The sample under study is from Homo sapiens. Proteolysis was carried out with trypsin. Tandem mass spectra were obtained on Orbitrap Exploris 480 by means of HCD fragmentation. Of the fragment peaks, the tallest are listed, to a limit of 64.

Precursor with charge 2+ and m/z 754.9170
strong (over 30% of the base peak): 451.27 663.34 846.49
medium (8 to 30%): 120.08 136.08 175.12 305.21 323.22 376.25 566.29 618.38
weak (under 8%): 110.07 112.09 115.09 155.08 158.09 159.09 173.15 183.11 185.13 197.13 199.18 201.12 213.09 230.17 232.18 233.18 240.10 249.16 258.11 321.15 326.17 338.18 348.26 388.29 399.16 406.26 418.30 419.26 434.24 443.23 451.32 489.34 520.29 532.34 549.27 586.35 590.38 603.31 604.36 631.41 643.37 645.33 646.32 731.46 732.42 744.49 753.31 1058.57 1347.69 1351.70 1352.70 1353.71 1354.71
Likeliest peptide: [TMTpro]-ALELDPN[Deamidated]LYR [99%]
Modifications: a TMTpro tag on the N-terminus and deamidation on N7
Elemental formula: C62[13C]7H110N14[15N]2O21
Calculated monoisotopic mass: 1507.8207 Da
Error: -0.8 ppm
Intensity explained: 69%
Fragment assignments:
  112.09 Imm-R-NH3
  136.08 Imm-Y
  158.09 y1-NH3+
  175.12 y1+
  213.09 internal DP
  305.21 tag ion
  321.15 y2-NH3+
  326.17 internal LDP
  338.18 y2+
  348.26 a1+
  376.25 b1+
  434.24 y3-NH3+
  451.27 y3+
  489.34 b2+
  549.27 y4-NH3+
  566.29 y4+
  590.38 a3+
  618.38 b3+
  646.32 y5-NH3+
  663.34 y5+
  731.46 b4+
  846.49 b5+
  1058.57 b7+